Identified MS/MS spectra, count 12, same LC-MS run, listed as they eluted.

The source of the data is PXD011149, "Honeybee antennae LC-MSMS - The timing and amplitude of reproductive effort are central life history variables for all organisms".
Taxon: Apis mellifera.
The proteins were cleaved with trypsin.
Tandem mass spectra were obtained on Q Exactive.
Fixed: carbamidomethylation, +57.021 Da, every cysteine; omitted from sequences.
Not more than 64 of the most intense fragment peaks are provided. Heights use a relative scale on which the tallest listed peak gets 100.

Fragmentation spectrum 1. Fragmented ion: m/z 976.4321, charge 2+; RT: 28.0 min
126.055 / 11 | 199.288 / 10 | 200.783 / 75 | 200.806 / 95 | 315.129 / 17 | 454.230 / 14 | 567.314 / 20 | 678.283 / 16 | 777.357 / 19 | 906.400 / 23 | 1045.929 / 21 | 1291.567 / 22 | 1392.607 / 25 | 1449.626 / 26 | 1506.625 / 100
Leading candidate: STGSIGGTEQQEVNEMER, probability 90%
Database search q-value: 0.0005
Species: Apis mellifera
Observed mass: 1950.850 Da
Stretches of unproven order: S1-G6, E9-Q11, N14-R18
Peak labels: 315.129 is b4-H2O+, 678.283 is y5+, 777.357 is y6+, 906.400 is y7+, 1291.567 is y10+, 1392.607 is y11+, 1449.626 is y12+

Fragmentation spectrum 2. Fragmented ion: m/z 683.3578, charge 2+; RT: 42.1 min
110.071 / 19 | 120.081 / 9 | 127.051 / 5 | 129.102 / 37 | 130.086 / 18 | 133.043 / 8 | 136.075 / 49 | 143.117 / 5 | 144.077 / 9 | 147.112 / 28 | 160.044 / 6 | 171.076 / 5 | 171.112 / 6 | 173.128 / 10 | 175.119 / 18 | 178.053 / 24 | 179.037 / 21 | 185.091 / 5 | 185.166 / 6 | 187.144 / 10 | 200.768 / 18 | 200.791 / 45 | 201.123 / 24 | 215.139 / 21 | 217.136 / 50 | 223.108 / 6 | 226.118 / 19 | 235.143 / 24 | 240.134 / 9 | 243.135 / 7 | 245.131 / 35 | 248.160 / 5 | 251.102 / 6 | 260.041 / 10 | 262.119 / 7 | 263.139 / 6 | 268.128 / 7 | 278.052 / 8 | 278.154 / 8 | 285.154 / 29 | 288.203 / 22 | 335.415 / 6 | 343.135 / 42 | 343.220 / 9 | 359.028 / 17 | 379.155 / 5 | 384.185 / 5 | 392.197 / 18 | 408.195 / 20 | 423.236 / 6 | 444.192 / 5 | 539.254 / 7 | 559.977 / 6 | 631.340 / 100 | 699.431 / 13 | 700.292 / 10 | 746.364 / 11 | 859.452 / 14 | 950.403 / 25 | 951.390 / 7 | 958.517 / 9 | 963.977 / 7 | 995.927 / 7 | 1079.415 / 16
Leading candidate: MLYVLDPSAQTK, probability 99%
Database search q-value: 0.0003
Species: Apis mellifera
Observed mass: 1364.701 Da
Stretches of unproven order: M1-L2, P7-Q10
Peak labels: 129.102 is y1-H2O+, 130.086 is y1-NH3+, 136.075 is imm Y, 147.112 is y1+, 217.136 is a2+, 245.131 is b2+, 248.160 is y2+, 384.185 is internal-PSAQ, 408.195 is b3+, 631.340 is y6+, 746.364 is y7+, 859.452 is y8+, 958.517 is y9+

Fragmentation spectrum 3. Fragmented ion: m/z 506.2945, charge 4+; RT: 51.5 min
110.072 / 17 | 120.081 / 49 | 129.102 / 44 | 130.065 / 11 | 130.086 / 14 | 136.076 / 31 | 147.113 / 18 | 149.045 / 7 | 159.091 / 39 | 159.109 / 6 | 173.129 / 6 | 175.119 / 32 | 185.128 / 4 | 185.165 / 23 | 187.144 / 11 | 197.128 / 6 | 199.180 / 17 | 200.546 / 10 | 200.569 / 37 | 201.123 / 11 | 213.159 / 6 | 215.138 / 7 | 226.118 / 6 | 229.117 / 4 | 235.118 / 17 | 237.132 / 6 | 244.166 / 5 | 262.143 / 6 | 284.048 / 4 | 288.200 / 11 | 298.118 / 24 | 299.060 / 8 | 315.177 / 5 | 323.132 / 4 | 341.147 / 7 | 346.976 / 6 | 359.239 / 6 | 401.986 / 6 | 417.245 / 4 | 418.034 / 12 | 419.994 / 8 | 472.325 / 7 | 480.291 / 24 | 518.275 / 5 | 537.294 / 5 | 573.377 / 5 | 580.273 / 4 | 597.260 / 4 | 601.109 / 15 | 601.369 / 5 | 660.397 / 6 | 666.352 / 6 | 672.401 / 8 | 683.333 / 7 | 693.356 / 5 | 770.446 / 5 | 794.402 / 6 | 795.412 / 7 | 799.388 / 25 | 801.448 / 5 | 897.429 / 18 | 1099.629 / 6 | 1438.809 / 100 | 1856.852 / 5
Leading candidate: ILDNKPSRPPMISTLALR, probability 90%
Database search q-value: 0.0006
Species: Apis mellifera
Observed mass: 2021.149 Da
Stretches of unproven order: I1-K5, P6-I12
Peak labels: 175.119 is y1+, 199.180 is a2+, 288.200 is y2+, 359.239 is y3+, 472.325 is y4+, 573.377 is y5+, 660.397 is y6+, 1438.809 is y13+

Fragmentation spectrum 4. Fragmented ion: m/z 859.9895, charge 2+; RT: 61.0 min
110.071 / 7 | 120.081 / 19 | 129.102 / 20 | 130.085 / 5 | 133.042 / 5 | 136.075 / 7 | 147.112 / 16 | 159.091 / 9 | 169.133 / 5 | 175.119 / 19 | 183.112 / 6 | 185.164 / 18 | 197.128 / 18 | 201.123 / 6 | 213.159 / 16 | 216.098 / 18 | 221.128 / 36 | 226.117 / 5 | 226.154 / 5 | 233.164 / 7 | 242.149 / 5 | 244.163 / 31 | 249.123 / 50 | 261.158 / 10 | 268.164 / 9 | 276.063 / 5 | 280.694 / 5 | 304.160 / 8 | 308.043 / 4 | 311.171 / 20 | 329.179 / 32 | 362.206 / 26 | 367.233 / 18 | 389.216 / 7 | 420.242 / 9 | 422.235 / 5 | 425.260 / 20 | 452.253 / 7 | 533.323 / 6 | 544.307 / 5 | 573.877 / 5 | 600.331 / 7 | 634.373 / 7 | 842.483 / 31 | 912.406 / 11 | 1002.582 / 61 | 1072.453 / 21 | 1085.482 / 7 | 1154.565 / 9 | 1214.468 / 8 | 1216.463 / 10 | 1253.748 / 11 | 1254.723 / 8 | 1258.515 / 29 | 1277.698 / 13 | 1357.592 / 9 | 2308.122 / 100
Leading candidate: LSQLFQPVTATIATTK, probability 99%
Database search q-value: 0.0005
Species: Apis mellifera
Observed mass: 1717.964 Da
Stretches of unproven order: L1-S2, F5-Q6, P7-A10, A13-T15
Peak labels: 120.081 is imm F, 129.102 is y1-H2O+, 130.085 is y1-NH3+, 147.112 is y1+, 183.112 is b2-H2O+, 201.123 is b2+, 311.171 is b3-H2O+, 329.179 is b3+, 389.216 is internal-QLF, 420.242 is y4+, 533.323 is y5+, 634.373 is y6+, 1002.582 is y10+, 1277.698 is y12+

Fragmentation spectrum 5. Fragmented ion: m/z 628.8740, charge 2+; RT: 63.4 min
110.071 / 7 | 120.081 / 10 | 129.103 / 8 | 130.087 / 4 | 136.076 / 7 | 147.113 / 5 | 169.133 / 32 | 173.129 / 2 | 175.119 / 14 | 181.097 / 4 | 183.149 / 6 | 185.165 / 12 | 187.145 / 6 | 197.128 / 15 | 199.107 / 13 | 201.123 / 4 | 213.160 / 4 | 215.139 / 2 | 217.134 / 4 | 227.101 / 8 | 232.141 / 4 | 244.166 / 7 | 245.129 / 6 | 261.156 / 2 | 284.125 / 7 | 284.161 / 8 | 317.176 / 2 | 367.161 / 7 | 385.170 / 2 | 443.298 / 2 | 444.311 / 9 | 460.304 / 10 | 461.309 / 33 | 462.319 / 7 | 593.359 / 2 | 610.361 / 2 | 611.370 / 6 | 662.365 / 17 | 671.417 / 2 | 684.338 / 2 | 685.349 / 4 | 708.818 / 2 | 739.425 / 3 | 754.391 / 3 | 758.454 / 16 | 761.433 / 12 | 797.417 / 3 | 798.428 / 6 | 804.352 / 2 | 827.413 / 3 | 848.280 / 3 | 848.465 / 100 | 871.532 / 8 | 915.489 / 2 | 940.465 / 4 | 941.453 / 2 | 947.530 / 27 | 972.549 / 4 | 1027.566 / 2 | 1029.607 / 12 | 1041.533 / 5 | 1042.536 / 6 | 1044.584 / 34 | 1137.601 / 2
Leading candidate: VLPVSVCTLLR, probability 99%
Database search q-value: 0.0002
Species: Apis mellifera
Observed mass: 1255.733 Da
Stretches of unproven order: V1-L2, C7-L10
Peak labels: 175.119 is y1+, 185.165 is a2+, 213.160 is b2+, 284.161 is internal-PVS, 662.365 is y5+, 761.433 is y6+, 848.465 is y7+, 947.530 is y8+, 1027.566 is y9-NH3+, 1044.584 is y9+

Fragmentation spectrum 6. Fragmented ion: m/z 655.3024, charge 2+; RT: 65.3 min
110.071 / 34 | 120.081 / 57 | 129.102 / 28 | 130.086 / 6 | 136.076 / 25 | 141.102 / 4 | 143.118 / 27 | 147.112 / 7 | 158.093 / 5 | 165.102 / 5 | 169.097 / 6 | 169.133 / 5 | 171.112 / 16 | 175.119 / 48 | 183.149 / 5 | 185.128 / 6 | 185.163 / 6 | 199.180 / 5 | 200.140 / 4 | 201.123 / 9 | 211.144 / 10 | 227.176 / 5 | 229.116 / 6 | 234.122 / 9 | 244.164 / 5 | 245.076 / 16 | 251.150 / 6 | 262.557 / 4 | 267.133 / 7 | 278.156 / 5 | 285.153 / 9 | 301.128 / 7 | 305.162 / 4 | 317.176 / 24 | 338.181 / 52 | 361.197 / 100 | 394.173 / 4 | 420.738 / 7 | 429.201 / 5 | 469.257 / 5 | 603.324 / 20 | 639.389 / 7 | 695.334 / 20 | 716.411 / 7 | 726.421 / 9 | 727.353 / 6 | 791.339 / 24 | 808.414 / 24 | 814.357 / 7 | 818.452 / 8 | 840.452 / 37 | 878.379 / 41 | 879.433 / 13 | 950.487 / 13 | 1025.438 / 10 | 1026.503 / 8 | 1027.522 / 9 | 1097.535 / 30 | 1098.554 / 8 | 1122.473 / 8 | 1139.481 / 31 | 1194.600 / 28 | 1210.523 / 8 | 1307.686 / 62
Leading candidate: VANFSWEDWR, probability 99%
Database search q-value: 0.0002
Species: Apis mellifera
Observed mass: 1308.590 Da
Stretches of unproven order: W6-D8
Peak labels: 120.081 is imm F, 143.118 is a2+, 158.093 is y1-NH3+, 171.112 is b2+, 175.119 is y1+, 285.153 is b3+, 361.197 is y2+, 791.339 is y5+, 878.379 is y6+, 1025.438 is y7+, 1122.473 is y8-NH3+, 1139.481 is y8+, 1210.523 is y9+

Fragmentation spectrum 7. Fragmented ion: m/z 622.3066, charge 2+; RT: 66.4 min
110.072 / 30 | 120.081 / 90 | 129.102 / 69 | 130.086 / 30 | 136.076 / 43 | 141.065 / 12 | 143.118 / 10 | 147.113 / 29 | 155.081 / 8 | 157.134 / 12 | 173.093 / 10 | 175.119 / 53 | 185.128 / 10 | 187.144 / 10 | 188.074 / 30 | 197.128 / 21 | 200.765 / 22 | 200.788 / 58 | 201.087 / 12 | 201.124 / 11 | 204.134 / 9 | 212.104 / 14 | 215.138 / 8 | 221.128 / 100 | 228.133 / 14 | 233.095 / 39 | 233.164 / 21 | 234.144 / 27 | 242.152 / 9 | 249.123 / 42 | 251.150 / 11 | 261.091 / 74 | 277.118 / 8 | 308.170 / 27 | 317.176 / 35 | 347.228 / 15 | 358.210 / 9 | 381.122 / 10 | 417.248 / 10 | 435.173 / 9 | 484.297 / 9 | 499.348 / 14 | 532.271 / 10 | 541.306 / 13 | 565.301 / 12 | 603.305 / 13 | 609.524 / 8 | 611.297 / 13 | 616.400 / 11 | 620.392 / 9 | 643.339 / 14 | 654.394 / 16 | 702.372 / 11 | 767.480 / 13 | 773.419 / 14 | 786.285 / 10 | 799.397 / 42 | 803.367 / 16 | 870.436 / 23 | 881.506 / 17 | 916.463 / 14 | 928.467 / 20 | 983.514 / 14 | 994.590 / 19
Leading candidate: MELASFMSISK, probability 99%
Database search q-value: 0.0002
Species: Apis mellifera
Observed mass: 1242.599 Da
Stretches of unproven order: M1-E2, S5-F6, M7-S8
Peak labels: 120.081 is imm F, 129.102 is y1-H2O+, 130.086 is y1-NH3+, 147.113 is y1+, 233.095 is a2+, 234.144 is y2+, 261.091 is b2+, 347.228 is y3+, 565.301 is y5+, 799.397 is y7+, 870.436 is y8+, 983.514 is y9+
Apparently also in the isolation window: LTQEAVADLER, 2+, precursor 622.83. Ions: 175.119 is y1+, 215.138 is b2+, 417.248 is y3+, 532.271 is y4+, 603.305 is y5+, 702.372 is y6+, 773.419 is y7+

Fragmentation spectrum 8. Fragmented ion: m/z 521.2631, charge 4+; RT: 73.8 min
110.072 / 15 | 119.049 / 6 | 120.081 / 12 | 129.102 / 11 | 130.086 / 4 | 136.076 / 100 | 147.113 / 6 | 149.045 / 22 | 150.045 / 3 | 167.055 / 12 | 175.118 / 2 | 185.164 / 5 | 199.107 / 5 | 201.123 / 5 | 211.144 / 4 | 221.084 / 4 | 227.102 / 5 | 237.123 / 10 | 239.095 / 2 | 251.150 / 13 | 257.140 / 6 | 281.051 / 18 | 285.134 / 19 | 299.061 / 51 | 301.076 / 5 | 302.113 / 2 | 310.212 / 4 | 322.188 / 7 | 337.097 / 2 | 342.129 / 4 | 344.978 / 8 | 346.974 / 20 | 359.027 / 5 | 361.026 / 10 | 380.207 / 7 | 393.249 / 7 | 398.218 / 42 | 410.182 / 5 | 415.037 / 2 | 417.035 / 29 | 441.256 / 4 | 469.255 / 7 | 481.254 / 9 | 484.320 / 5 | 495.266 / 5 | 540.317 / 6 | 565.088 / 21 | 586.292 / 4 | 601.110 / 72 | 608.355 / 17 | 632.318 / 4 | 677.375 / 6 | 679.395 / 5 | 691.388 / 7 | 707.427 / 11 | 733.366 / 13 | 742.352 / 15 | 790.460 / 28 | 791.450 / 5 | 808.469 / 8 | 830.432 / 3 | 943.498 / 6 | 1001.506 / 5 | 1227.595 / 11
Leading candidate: HFLTQDLPEDWDKNPVK, probability 90%
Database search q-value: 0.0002
Species: Apis mellifera
Observed mass: 2081.023 Da
Stretches of unproven order: H1-F2, T4-D6, P8-E9, D10-V16
Peak labels: 110.072 is imm H, 120.081 is imm F, 129.102 is y1-H2O+, 130.086 is y1-NH3+, 147.113 is y1+, 257.140 is a2+, 285.134 is b2+, 380.207 is b3-H2O+, 398.218 is b3+, 481.254 is b4-H2O+, 742.352 is b6+, 1001.506 is y8+, 1227.595 is y10+

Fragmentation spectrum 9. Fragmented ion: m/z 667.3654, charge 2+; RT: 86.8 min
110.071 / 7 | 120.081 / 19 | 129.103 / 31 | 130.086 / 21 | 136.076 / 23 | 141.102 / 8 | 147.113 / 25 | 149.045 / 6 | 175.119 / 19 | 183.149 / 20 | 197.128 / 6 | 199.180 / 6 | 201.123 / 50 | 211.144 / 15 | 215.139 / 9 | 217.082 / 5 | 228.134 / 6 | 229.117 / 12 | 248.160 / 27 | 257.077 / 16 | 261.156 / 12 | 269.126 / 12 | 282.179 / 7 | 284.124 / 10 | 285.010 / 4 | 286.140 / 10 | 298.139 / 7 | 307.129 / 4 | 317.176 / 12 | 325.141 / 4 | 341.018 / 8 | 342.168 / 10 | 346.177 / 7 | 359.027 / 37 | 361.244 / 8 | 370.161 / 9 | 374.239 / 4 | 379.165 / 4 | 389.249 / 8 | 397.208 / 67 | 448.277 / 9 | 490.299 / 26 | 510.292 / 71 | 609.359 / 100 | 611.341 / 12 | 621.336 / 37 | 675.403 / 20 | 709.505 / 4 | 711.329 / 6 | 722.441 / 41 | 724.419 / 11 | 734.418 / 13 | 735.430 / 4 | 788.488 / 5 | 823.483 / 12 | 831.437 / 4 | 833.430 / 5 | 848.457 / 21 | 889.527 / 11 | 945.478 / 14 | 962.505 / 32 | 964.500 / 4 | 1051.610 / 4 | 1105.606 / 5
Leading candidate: DLSETITSLINK, probability 99%
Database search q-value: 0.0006
Species: Apis mellifera
Observed mass: 1332.716 Da
Stretches of unproven order: D1-L2, S3-E4, T7-L9
Peak labels: 129.103 is y1-H2O+, 130.086 is y1-NH3+, 147.113 is y1+, 201.123 is a2+, 229.117 is b2+, 261.156 is y2+, 298.139 is b3-H2O+, 374.239 is y3+, 675.403 is y6+, 788.488 is y7+, 889.527 is y8+, 1105.606 is y10+

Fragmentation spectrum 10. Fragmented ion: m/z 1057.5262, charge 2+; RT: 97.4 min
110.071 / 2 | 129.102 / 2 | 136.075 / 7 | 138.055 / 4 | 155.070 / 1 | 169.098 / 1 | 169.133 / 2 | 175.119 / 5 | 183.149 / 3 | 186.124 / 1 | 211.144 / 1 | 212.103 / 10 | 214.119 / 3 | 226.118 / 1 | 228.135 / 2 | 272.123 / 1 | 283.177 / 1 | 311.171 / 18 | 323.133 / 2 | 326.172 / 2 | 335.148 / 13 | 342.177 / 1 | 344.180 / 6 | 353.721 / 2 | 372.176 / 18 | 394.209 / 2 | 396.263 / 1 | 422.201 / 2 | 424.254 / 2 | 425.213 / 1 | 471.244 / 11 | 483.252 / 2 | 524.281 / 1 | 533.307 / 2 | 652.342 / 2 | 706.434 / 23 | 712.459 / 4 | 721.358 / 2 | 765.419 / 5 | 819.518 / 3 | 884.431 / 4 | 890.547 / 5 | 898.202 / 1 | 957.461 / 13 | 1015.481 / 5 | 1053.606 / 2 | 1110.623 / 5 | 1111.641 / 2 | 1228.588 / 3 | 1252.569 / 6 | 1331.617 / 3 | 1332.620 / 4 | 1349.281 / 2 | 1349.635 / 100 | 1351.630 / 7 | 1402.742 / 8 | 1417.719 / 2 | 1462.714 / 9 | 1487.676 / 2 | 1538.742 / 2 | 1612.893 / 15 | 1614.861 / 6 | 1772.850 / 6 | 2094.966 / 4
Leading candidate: GGVQPNVIPPCLTAIFDCR, probability 90%
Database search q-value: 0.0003
Species: Apis mellifera
Observed mass: 2113.038 Da
Stretches of unproven order: G1-V3, P5-V7, P10-D17
Peak labels: 175.119 is y1+, 183.149 is internal-IP-CO, 186.124 is a3+, 211.144 is internal-IP, 212.103 is internal-PN, 214.119 is b3+, 226.118 is internal-QP, 228.135 is internal-VQ, 311.171 is internal-PNV, 335.148 is y2+, 342.177 is b4+, 422.201 is b5-NH3+, 424.254 is internal-PNVI, 652.342 is b7+, 765.419 is b8+, 1252.569 is y10+, 1331.617 is y11-H2O+, 1332.620 is y11-NH3+, 1349.635 is y11+, 1462.714 is y12+, 1772.850 is y15+

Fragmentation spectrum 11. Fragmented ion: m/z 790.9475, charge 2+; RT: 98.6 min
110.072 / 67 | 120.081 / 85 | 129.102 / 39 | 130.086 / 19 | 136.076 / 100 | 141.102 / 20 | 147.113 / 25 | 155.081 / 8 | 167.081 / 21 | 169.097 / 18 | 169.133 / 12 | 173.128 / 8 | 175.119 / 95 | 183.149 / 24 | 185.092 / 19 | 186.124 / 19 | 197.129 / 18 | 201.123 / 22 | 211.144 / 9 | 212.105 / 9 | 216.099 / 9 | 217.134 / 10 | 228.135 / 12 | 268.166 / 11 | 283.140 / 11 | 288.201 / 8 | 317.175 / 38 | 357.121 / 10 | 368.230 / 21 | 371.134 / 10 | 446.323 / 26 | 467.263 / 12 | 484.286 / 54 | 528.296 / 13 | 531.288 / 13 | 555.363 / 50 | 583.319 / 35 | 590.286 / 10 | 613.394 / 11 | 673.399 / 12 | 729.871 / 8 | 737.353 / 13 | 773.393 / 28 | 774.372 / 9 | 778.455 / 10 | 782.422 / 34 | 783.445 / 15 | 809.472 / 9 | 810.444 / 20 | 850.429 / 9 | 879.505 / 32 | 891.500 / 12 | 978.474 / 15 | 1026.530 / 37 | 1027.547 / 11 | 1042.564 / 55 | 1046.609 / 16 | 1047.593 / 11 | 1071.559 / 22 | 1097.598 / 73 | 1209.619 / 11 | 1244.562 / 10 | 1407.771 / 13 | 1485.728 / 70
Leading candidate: RIVDWLQDAVPLR, probability 90%
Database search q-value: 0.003
Species: Apis mellifera
Observed mass: 1579.880 Da
Stretches of unproven order: R1-D4, W5-L6, Q7-D8, A9-P11
Peak labels: 175.119 is y1+, 268.166 is internal-AVP, 288.201 is y2+, 368.230 is y3-NH3+, 467.263 is b4-NH3+, 484.286 is b4+, 555.363 is y5+, 782.422 is parent-NH3++, 783.445 is b6+, 1026.530 is b8+, 1097.598 is y9+, 1407.771 is y12-NH3+

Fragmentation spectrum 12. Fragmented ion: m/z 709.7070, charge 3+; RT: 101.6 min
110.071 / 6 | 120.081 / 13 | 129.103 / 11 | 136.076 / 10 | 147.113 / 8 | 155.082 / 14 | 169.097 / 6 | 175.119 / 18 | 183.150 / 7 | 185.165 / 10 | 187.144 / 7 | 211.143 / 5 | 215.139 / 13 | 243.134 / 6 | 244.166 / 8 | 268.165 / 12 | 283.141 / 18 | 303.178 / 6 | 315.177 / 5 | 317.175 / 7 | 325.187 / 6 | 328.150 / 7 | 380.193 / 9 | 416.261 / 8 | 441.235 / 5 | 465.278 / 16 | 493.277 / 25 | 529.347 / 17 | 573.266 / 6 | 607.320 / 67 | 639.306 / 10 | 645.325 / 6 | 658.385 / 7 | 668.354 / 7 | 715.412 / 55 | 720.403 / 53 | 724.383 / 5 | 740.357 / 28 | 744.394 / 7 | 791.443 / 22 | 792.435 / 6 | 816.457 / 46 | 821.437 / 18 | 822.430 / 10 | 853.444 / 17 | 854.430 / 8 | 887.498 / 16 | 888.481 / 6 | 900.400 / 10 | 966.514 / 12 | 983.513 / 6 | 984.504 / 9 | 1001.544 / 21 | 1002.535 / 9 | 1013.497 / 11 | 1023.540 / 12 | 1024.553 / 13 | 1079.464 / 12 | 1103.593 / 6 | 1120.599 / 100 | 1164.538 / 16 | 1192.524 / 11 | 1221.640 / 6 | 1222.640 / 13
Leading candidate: VGDGPFPTELLNATGELLQR, probability 99%
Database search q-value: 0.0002
Species: Apis mellifera
Observed mass: 2126.099 Da
Stretches of unproven order: V1-F6, P7-E9
Peak labels: 120.081 is imm F, 129.103 is a2+, 175.119 is y1+, 303.178 is y2+, 328.150 is internal-PTE, 416.261 is y3+, 441.235 is internal-PTEL, 529.347 is y4+, 573.266 is b6+, 658.385 is y5+, 715.412 is y6+, 720.403 is y13-H2O++, 816.457 is y7+, 887.498 is y8+, 900.400 is b9+, 983.513 is y9-H2O+, 984.504 is y9-NH3+, 1001.544 is y9+, 1013.497 is b10+